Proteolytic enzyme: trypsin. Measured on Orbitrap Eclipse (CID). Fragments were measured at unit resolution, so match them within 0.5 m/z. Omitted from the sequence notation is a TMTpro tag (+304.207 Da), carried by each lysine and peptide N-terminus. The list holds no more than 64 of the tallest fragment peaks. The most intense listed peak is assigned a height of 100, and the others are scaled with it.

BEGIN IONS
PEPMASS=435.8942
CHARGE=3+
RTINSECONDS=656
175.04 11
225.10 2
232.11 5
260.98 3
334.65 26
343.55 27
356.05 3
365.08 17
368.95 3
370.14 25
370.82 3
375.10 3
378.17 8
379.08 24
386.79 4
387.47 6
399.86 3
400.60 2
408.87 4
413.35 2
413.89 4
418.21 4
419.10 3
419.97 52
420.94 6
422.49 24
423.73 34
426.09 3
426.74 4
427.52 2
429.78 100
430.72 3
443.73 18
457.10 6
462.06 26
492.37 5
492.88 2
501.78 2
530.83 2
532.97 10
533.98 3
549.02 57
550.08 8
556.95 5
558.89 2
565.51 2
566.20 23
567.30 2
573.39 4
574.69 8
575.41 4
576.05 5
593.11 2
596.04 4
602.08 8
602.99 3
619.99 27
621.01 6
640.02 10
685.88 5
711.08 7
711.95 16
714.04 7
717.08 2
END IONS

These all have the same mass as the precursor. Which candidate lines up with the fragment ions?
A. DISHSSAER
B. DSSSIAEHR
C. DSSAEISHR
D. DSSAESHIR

It is A, DISHSSAER. A count of matched b and y ions gives 16 for A, 6 for B, 6 for C and 6 for D.

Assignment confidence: confident
Fragment annotation:
mz,ion
175.04,y1
375.10,y3
462.06,y4
549.02,y5
343.55,y6++
443.73,y8++
419.97,b1
532.97,b2
619.99,b3
379.08,b4++
422.49,b5++
566.20,b8++
334.65,y6-H2O++
378.17,y7-H2O++
370.14,b4-H2O++
429.78,precursor-H2O+++
420.94,b1 13C
533.98,b2 13C
550.08,y5 13C
621.01,b3 13C